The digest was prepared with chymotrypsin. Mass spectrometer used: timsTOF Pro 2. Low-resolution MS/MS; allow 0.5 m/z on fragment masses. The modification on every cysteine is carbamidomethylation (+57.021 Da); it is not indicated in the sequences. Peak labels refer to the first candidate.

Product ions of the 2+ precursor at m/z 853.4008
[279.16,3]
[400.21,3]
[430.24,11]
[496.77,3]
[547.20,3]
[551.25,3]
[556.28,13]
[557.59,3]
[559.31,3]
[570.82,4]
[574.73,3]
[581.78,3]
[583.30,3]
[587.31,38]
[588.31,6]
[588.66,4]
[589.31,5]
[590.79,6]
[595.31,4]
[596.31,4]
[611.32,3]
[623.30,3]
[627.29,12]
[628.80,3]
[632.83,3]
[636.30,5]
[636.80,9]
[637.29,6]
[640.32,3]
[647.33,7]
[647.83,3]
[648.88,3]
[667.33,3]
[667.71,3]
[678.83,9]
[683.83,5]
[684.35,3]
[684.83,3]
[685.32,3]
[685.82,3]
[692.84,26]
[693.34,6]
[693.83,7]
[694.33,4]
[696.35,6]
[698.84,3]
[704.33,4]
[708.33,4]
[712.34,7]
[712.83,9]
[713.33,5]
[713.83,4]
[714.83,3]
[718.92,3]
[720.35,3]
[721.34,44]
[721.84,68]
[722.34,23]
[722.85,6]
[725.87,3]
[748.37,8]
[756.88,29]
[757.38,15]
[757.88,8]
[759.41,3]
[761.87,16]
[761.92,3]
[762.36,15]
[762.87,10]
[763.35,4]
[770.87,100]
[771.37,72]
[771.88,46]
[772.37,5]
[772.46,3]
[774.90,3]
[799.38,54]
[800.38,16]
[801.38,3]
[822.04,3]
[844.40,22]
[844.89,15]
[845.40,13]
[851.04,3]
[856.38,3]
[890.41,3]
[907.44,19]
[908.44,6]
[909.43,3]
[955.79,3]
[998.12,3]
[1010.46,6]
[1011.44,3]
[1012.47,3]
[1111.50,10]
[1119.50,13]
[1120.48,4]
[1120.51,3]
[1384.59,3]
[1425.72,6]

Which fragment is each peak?
770.87,b15++
799.38,b8
721.34,b14++
587.31,b6
692.84,b13++
844.40,prec-H2O++
907.44,y8
800.38,b8 isotope
761.87,b15-H2O++
1119.50,y10
556.28,b11++
627.29,b12-H2O++
1111.50,b11
908.44,y8 isotope
696.35,y6
1010.46,b10
588.31,b6 isotope
595.31,y5
1120.48,y10 isotope
890.41,y8-NH3
1011.44,b10 isotope
559.31,a6
1384.59,b13
667.33,b7-NH3
684.35,b7

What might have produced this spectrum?
TGSRANPDPNTCLGVF
Confidence in the match: 99%